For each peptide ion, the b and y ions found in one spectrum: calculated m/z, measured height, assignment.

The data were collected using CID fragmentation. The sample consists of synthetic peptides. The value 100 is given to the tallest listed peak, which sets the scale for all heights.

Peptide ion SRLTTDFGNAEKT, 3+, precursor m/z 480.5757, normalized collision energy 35
248.160 2 y(2); 281.645 2 y(5)²⁺; 310.156 2 y(6)²⁺; 337.677 4 b(6)²⁺
377.203 6 y(3); 383.690 5 y(7)²⁺; 411.211 100 b(7)²⁺; 439.722 7 b(8)²⁺
441.204 7 y(8)²⁺; 448.240 8 y(4); 458.272 2 b(4); 496.743 4 b(9)²⁺
532.262 7 b(10)²⁺; 559.320 2 b(5); 562.283 6 y(5); 596.783 8 b(11)²⁺
619.305 8 y(6); 660.831 21 b(12)²⁺; 674.347 7 b(6); 766.373 2 y(7)
821.415 3 b(7); 878.437 2 b(8); 1192.559 1 b(11)

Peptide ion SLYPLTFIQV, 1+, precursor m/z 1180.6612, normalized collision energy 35
359.229 1 y(3); 364.187 1 b(3); 461.239 1 b(4); 506.297 2 y(4)
574.324 2 b(5); 607.345 9 y(5); 675.371 10 b(6); 817.482 100 y(7)
822.440 34 b(7); 935.524 82 b(8); 980.545 39 y(8); 1063.582 62 b(9)

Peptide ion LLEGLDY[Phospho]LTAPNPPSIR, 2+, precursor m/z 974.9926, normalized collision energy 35
569.341 20 y(5); 641.350 2 b(6); 683.383 2 y(6); 780.436 100 y(7)
851.473 26 y(8); 861.909 6 y(15)²⁺; 884.380 5 b(7); 918.451 1 y(16)²⁺
952.521 14 y(9); 997.464 6 b(8); 1065.605 5 y(10); 1098.512 11 b(9)
1169.549 39 b(10); 1308.635 3 y(11); 1380.645 10 b(12); 1423.662 4 y(12)
1593.767 1 y(14); 1774.866 2 b(16)